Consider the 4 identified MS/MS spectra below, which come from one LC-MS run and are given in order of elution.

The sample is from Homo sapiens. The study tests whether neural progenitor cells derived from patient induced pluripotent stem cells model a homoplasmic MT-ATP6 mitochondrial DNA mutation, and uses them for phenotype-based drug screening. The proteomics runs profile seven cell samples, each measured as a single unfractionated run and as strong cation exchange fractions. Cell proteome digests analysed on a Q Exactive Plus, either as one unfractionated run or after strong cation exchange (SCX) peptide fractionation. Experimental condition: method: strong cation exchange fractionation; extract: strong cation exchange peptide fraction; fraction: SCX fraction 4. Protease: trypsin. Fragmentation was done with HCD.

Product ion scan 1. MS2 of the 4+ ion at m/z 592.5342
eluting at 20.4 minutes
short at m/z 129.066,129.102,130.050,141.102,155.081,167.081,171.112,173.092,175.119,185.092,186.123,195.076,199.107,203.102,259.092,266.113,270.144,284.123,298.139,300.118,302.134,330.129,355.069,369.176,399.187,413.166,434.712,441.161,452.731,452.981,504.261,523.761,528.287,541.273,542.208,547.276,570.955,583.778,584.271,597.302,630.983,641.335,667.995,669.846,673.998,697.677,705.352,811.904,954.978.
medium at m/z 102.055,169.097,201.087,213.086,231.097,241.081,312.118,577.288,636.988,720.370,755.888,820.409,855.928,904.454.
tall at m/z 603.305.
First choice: EEAETPAEATGKPQRDEAGPQR
Est. probability: 0.99
What each peak is: 603.305 y17+++, 201.087 EA internal, 636.988 y18+++, 231.097 a2, 102.055 a1, 241.081 b2-H2O, 820.409 y15++, 755.888 y14++, 577.288 y10++, 904.454 y17++, 855.928 y16++, 720.370 y13++, 312.118 b3-H2O, 169.097 PA internal, 669.846 y12++, 259.092 b2, 173.092 AT internal, 141.102 PA-CO internal, 570.955 y16+++, 298.139 PAE internal, 302.134 a3, 175.119 y1, 547.276 y15+++, 369.176 PAEA internal, 542.208 b5-H2O, 171.112 TP-CO internal, 129.066 AG internal, 441.161 b4-H2O, 504.261 y14+++, 270.144 TPA internal, 199.107 TP internal, 155.081 GP internal, 528.287 y5, 186.123 GK internal, 641.335 y11++, 811.904 y15-NH3++, 399.187 AETP internal, 330.129 b3, 954.978 y18++

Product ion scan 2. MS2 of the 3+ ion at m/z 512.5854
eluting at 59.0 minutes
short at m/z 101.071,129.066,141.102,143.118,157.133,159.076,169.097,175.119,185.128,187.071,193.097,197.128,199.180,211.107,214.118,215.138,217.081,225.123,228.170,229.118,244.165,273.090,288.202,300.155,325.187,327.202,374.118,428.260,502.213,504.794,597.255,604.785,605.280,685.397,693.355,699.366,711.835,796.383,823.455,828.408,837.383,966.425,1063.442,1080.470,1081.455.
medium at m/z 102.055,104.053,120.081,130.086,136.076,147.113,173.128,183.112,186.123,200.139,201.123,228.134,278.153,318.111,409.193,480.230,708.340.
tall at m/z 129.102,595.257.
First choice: LNVKN(deam)EELDAMMK
Est. probability: 0.98
What each peak is: 129.102 y1-H2O, 595.257 y5, 228.134 b2, 147.113 y1, 278.153 y2, 480.230 y4, 102.055 Imm-E, 104.053 Imm-M, 708.340 y6, 130.086 y1-NH3, 186.123 NV-CO internal, 201.123 LD-CO internal, 318.111 DAM internal, 409.193 y3, 200.139 a2, 1081.455 y9, 211.107 b2-NH3, 229.118 LD internal, 228.170 VK internal, 828.408 b7, 605.280 y10++, 214.118 NV internal, 327.202 b3, 837.383 y7, 502.213 KN(deam)EE internal, 300.155 LDA internal, 711.835 y12++, 966.425 y8, 187.071 DA internal, 699.366 b6, 159.076 DA-CO internal, 1063.442 y9-H2O, 374.118 N(deam)EE internal

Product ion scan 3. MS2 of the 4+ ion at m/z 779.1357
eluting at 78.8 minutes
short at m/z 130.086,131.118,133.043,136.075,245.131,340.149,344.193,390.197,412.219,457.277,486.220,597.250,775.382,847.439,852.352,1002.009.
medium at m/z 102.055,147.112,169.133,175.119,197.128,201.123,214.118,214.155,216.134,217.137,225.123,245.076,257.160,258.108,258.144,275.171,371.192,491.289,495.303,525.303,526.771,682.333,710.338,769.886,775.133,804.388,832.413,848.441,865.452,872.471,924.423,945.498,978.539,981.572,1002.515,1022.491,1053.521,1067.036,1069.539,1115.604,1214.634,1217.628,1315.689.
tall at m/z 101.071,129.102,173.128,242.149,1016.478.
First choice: QLDEQLSKQPVGNQEMENLKWEVDQK
Est. probability: 0.90
What each peak is: 129.102 y1-H2O, 242.149 b2, 101.071 a1, 275.171 y2, 258.144 y2-NH3, 1022.491 y17++, 214.155 a2, 924.423 y15++, 147.112 y1, 225.123 b2-NH3, 257.160 y2-H2O, 371.192 EQL internal, 102.055 Imm-E, 804.388 y6, 526.771 b9-H2O++, 1053.521 b9-NH3, 597.250 b5-NH3, 130.086 y1-NH3, 486.220 b4, 457.277 QLSK internal, 390.197 y3, 344.193 SKQ internal, 340.149 b3-NH3

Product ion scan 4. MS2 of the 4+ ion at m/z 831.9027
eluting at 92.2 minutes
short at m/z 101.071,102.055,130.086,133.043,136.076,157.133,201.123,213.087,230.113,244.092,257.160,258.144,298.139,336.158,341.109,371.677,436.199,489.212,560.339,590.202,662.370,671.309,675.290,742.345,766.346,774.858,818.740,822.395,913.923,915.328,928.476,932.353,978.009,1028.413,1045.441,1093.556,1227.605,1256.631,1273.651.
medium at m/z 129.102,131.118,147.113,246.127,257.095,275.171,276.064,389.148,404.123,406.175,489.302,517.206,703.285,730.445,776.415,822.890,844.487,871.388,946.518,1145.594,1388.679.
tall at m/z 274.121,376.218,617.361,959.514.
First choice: QREEQAEPDGTEVADKTAYLM(ox)GLNSSDLLK
Est. probability: 0.90
What each peak is: 871.388 b7, 147.113 y1, 946.518 y9, 129.102 y1-H2O, 776.415 y7, 136.076 Imm-Y, 742.345 b6, 102.055 Imm-E, 130.086 y1-NH3, 101.071 a1, 671.309 b5, 1093.556 y10, 928.476 y17++, 1227.605 y23++, 371.677 b6++, 662.370 y6, 336.158 b5++, 436.199 b7++, 818.740 y23+++, 978.009 y18++